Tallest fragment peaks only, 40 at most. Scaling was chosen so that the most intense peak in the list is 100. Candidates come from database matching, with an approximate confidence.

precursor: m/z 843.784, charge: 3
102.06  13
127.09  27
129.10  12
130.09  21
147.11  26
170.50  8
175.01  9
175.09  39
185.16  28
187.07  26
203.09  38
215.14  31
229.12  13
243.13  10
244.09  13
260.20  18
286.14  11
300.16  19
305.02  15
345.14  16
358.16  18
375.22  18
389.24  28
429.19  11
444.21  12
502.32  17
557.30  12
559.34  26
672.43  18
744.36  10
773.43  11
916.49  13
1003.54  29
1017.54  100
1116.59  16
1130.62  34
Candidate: unknown
Measured neutral mass: 2528.330 Da

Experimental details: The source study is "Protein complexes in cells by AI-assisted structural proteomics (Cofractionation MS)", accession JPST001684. Organism: Bacillus subtilis subsp. subtilis str. 168. The sample was digested using trypsin. Spectra from Q Exactive.